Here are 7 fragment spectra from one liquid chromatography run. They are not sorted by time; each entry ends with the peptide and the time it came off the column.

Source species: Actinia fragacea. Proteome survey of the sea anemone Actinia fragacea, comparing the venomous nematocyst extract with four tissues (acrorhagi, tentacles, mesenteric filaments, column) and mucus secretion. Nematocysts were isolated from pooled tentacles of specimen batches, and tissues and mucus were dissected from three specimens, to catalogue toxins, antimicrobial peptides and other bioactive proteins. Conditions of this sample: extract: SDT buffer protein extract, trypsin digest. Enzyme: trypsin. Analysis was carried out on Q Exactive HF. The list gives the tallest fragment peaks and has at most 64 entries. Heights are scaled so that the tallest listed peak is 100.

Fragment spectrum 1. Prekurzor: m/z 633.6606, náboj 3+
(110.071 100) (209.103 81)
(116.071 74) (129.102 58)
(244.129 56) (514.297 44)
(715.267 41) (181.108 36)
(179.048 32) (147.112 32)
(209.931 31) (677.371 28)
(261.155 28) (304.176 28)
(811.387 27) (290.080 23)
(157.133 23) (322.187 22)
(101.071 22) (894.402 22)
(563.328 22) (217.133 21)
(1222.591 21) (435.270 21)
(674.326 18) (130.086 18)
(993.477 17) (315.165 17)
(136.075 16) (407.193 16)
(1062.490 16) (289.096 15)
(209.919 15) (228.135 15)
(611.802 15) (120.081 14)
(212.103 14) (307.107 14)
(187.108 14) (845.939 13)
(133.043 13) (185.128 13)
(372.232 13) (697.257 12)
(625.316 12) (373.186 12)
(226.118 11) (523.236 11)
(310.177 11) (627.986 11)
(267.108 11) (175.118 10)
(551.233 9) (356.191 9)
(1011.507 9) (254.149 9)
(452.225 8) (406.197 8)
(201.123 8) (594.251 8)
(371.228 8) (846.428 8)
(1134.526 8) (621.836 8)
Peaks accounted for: 147.112 y(1), 261.155 y(2), 514.297 y(5), 674.326 y(6), 811.387 y(7), 406.197 y(7)++, 1011.507 y(9), 1222.591 y(11), 611.802 y(11)++, 845.939 y(15)++, 209.103 b(2), 322.187 b(3), 435.270 b(4), 563.328 b(5), 677.371 b(6), 129.102 y(1)-H2O, 130.086 y(1)-NH3, 244.129 y(2)-NH3, 304.176 b(3)-H2O, 181.108 a(2), 627.986 parent-NH3+++, 157.133 int. AL-CO, 185.128 int. AL, 201.123 int. SL, 212.103 int. NP, 254.149 int. PGV, 315.165 int. NSL, 356.191 int. LQN, 452.225 int. NSLH, 101.071 imm Q, 110.071 imm H, 133.043 imm C(cam)
Interpretation: HALLQNPNSLHC[+57.0215]PGVNK (0.99)
RT (min): 24.4

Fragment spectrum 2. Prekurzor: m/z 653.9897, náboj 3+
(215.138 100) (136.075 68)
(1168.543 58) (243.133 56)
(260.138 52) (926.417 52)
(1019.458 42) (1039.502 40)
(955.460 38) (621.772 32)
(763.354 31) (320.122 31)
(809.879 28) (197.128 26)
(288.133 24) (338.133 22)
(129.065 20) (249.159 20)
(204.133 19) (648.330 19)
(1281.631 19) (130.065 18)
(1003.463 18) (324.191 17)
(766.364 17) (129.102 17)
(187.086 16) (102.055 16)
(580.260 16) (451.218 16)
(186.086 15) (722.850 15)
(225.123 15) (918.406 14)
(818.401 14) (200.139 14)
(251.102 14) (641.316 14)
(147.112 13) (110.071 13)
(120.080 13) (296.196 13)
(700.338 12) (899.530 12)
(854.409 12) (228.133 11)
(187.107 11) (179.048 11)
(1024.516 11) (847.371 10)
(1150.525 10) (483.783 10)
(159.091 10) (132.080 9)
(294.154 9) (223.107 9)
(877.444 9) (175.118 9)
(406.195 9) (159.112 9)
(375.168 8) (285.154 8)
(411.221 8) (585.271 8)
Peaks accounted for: 147.112 y(1), 204.133 y(2), 648.330 y(6), 763.354 y(7), 926.417 y(8), 1039.502 y(9), 1168.543 y(10), 1281.631 y(11), 641.316 y(11)++, 722.850 y(12)++, 766.364 y(13)++, 809.879 y(14)++, 243.133 b(2), 129.102 y(1)-H2O, 187.107 y(2)-NH3, 1150.525 y(10)-H2O, 225.123 b(2)-H2O, 324.191 b(3)-H2O, 411.221 b(4)-H2O, 102.055 a(1), 215.138 a(2), 223.107 int. SY-CO, 251.102 int. SY, 320.122 int. SSY-H2O, 338.133 int. SSY, 406.195 int. YIE, 451.218 int. SSYI, 136.075 imm Y
Interpretation: ELVSSYIELYDSNKDGK (0.99)
Likely interfering peptide: TWTAM[+15.9949]NTYFR (2+, m/z 653.80): 175.118 y(1), 288.133 b(2), 700.338 y(5), 847.371 y(6), 918.406 y(7), 1019.458 y(8)
RT (min): 52.5

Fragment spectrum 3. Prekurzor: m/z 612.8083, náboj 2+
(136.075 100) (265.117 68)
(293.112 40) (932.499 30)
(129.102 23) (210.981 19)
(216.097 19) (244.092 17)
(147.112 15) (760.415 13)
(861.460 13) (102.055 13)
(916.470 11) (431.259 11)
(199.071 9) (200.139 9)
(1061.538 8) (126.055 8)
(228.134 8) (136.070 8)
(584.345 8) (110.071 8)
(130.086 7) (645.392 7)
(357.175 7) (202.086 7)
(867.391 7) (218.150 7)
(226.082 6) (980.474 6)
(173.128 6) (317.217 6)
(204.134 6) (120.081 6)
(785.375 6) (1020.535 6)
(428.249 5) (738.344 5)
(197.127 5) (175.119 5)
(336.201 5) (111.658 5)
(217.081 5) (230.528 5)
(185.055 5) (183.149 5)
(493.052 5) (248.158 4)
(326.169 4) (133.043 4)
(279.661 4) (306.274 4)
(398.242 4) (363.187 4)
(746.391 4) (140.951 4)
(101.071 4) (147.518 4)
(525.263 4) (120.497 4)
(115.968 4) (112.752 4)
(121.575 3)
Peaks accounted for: 147.112 y(1), 218.150 y(2), 317.217 y(3), 431.259 y(4), 645.392 y(6), 760.415 y(7), 861.460 y(8), 932.499 y(9), 1061.538 y(10), 293.112 b(2), 129.102 y(1)-H2O, 130.086 y(1)-NH3, 200.139 y(2)-H2O, 265.117 a(2), 199.071 int. TD-H2O, 217.081 int. TD, 228.134 int. IN, 428.249 int. TINV, 102.055 imm E, 136.075 imm Y
Interpretation: YEATDTINVAK (0.99)
RT (min): 29.1

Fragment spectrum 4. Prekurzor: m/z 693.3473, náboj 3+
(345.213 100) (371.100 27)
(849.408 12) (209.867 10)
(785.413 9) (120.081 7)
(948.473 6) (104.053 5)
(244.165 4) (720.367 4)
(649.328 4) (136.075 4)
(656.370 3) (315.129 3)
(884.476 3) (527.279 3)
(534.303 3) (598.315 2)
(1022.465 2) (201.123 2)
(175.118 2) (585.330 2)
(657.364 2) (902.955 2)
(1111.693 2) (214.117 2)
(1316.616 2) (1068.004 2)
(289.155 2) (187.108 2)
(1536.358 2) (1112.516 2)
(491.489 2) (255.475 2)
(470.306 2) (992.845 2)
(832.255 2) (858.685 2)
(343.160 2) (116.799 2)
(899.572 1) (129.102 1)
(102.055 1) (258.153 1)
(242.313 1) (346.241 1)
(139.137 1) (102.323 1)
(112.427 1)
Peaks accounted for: 175.118 y(1), 534.303 y(4), 649.328 y(5), 720.367 y(6), 849.408 y(7), 948.473 y(8), 214.117 b(2), 343.160 b(3), 527.279 b(5), 598.315 b(6), 258.153 y(2)-CH4SO, 470.306 y(4)-CH4SO, 585.330 y(5)-CH4SO, 656.370 y(6)-CH4SO, 785.413 y(7)-CH4SO, 884.476 y(8)-CH4SO, 102.055 imm E, 104.053 imm M
Interpretation: VNEALASSLNMVEADVLM[+15.9949]R (0.99)
RT (min): 74.5

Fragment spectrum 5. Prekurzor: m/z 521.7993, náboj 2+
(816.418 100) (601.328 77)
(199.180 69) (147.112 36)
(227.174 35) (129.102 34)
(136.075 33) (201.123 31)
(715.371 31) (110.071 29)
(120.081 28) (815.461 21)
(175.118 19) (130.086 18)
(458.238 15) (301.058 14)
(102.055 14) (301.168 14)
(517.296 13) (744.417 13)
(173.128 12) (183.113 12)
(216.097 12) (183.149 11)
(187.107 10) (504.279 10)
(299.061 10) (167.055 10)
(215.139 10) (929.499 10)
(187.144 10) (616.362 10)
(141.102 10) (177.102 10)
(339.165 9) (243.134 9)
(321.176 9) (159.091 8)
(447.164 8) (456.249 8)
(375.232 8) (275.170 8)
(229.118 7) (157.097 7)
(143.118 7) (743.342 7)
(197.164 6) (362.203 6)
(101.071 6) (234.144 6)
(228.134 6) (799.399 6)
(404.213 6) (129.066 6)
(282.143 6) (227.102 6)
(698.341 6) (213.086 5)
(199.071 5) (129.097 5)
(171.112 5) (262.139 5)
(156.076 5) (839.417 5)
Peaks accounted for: 175.118 y(1), 375.232 y(3), 504.279 y(4), 601.328 y(5), 301.168 y(5)++, 715.371 y(6), 816.418 y(7), 929.499 y(8), 227.174 b(2), 698.341 y(6)-NH3, 799.399 y(7)-NH3, 456.249 y(8)-H2O++, 199.180 a(2), 102.055 imm E
Interpretation: LLTNPESIR (0.99)
RT (min): 31.6

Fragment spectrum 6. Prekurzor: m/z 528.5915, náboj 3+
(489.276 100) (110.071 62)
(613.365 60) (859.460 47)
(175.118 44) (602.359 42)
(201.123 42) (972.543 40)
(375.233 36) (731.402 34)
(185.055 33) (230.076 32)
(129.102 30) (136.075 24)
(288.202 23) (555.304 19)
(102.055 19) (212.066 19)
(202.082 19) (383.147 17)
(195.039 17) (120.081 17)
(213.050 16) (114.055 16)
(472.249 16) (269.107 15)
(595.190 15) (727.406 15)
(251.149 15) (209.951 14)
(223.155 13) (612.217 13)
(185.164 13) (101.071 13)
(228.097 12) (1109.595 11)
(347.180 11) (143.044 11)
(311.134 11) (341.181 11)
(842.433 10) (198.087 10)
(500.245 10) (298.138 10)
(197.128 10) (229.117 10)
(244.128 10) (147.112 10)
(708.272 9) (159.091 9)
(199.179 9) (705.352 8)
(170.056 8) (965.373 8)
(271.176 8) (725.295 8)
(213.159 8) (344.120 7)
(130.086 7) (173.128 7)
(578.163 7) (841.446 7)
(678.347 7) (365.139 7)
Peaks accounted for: 175.118 y(1), 288.202 y(2), 375.233 y(3), 489.276 y(4), 602.359 y(5), 731.402 y(6), 859.460 y(7), 972.543 y(8), 1109.595 y(9), 555.304 y(9)++, 230.076 b(2), 344.120 b(3), 612.217 b(5), 725.295 b(6), 271.176 y(2)-NH3, 472.249 y(4)-NH3, 841.446 y(7)-H2O, 842.433 y(7)-NH3, 212.066 b(2)-H2O, 213.050 b(2)-NH3, 595.190 b(5)-NH3, 708.272 b(6)-NH3, 965.373 b(8)-NH3, 202.082 a(2), 173.128 int. SL-CO, 201.123 int. SL, 223.155 int. HI-CO, 251.149 int. HI, 269.107 int. MH, 383.147 int. NMH, 101.071 imm Q, 102.055 imm E, 110.071 imm H
Interpretation: DNNMHIQELNSLR (0.99)
RT (min): 39.0

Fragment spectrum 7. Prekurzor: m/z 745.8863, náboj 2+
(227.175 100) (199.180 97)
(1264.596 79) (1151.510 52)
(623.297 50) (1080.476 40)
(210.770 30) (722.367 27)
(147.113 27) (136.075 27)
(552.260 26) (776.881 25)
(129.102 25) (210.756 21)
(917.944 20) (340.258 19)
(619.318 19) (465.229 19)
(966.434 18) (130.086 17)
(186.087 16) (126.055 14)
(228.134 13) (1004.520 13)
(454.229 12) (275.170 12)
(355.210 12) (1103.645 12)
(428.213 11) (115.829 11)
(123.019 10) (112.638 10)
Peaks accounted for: 147.113 y(1), 465.229 y(5), 552.260 y(6), 623.297 y(7), 722.367 y(8), 966.434 y(10), 1080.476 y(11), 1151.510 y(12), 1264.596 y(13), 227.175 b(2), 340.258 b(3), 129.102 y(1)-H2O, 130.086 y(1)-NH3, 199.180 a(2), 186.087 int. AN
Interpretation: IILANDEVASSSSGK (0.99)
RT (min): 31.2